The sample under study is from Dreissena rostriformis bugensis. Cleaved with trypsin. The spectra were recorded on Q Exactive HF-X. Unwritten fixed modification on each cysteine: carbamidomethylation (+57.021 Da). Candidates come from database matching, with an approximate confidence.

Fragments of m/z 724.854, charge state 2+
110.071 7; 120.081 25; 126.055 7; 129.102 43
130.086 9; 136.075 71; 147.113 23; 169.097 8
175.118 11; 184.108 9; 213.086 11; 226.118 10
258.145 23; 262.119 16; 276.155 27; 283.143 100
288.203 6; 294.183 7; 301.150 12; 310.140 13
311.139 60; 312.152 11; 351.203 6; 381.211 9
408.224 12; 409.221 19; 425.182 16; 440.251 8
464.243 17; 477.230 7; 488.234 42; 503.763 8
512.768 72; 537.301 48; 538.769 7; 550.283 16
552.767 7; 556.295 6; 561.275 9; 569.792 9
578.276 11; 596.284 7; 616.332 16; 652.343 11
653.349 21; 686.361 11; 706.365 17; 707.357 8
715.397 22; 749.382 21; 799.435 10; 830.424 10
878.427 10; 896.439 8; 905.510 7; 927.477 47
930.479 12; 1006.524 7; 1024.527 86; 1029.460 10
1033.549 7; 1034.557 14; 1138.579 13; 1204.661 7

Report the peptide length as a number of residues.
The peptide has 12 residues.

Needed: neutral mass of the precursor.
By the relation M = (m/z − 1.00728) × 2, M is 1447.693 Da.

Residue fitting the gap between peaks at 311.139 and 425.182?
The difference is 114.043, which corresponds to asparagine (N), residue mass 114.043.

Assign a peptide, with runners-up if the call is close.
{"YFNPPDVKPDEK": "near certain, 99%"}

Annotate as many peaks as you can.
120.081  immonium F
129.102  y1-H2O
130.086  y1-NH3
136.075  immonium Y
147.113  y1
213.086  internal PD
258.145  y2-H2O
262.119  internal FN
276.155  y2
283.143  a2
310.140  internal PPD
311.139  b2
425.182  b3
440.251  internal PDVK
464.243  y8^2+
488.234  y4
503.763  y9-H2O^2+
512.768  y9^2+
537.301  internal PPDVK
561.275  y10-NH3^2+
569.792  y10^2+
578.276  b10-H2O^2+
616.332  y5
715.397  y6
830.424  y7
927.477  y8
1006.524  y9-H2O
1024.527  y9
1138.579  y10

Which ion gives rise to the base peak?
What appears at m/z 283.143 is a2, namely the first 2 residues (YF), charge 1+, minus CO.

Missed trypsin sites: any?
Count: 0.

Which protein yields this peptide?
Uncharacterized protein (DPMN_080275, A0A9D3YQJ7, Dreissena polymorpha), residues 122 to 133; the same sequence is also encoded elsewhere (other genes: 1).

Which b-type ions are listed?
b2 and b3.